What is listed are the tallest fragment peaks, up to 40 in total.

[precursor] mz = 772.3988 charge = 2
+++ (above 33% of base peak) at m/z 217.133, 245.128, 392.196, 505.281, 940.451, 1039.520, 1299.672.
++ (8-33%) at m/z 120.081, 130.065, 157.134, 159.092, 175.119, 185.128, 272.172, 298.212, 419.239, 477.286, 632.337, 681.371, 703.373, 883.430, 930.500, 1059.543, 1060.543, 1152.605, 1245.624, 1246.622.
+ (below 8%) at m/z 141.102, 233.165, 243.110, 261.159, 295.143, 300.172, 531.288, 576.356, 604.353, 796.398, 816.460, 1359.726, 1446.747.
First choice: PFFLVGSDYVFPR
Est. probability: 99%
PTMs: none
Chemical formula: C77H106N16O18
Calculated monoisotopic mass: 1542.7871 Da
Intensity explained: 76%
Bonds covered: 11 of 12
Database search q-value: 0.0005
Measured neutral mass: 1542.783 Da
Order not shown by the fragments: Y9-V10
Annotation: 175.119: y1; 272.172: y2; 419.239: y3; 681.371: y5; 796.398: y6; 883.430: y7; 940.451: y8; 1039.520: y9; 1152.605: y10; 1299.672: y11; 1446.747: y12; 245.128: b2; 392.196: b3; 505.281: b4; 604.353: b5; 217.133: a2; 477.286: a4; 576.356: a5; 233.165: int(FL-CO); 261.159: int(FL); 295.143: int(FF); 120.081: Imm-F

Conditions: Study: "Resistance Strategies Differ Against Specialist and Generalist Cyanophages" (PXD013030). Conditions of this sample: organism: Synechococcus; treatment: cyanophage infection. Peptides were generated by digestion with trypsin. Spectra were acquired by HCD fragmentation; the instrument was Q Exactive.